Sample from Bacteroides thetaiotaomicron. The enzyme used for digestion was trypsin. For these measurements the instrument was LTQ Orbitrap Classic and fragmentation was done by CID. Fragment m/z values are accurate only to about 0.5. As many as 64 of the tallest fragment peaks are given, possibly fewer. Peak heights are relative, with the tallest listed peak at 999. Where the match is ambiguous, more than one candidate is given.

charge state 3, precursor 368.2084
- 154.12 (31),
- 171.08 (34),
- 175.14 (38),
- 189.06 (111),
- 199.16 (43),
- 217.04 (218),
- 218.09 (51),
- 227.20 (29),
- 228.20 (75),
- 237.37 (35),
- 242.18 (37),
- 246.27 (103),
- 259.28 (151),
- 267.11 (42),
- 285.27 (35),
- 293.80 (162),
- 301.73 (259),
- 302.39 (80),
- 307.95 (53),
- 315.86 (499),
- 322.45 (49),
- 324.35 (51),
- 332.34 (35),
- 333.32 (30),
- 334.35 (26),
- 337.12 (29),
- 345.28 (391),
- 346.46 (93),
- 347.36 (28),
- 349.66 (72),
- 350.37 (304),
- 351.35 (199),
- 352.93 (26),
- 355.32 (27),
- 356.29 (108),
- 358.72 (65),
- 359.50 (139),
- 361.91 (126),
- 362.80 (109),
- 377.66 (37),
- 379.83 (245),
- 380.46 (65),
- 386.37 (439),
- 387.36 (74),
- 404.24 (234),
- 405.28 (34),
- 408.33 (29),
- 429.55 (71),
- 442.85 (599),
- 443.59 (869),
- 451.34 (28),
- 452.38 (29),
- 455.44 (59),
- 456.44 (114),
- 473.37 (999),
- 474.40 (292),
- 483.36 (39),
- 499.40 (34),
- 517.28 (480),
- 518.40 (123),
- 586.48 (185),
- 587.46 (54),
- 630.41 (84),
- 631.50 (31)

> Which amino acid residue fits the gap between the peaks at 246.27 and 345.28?
Observed 99.01, residue mass 99.07, matched to valine (V).

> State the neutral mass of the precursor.
Mass (neutral) 1101.603 Da, computed as (m/z − 1.00728) × 3.

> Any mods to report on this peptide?
No.

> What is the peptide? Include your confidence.
HEHILQVAR (secure, 99%)

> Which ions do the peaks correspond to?
- 175.14: y1
- 246.27: y2
- 259.28: b4 2+
- 267.11: b2
- 293.80: y5 2+
- 315.86: b5 2+
- 345.28: y3
- 350.37: y6 2+
- 379.83: b6 2+
- 404.24: b3
- 405.28: b3 M+1
- 473.37: y4
- 474.40: y4 M+1
- 483.36: y8 2+
- 517.28: b4
- 518.40: b4 M+1
- 586.48: y5
- 587.46: y5 M+1
- 630.41: b5
- 631.50: b5 M+1

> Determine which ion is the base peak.
The ion y4 accounts for m/z 473.37: the last 4 residues (QVAR), charge 1+.

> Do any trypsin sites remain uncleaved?
The peptide contains none.

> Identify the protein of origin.
Ferredoxin domain-containing protein (ERS852557_01618, A0A174QVV3), residues 10 to 18; the same sequence is also encoded elsewhere (other genes: 6).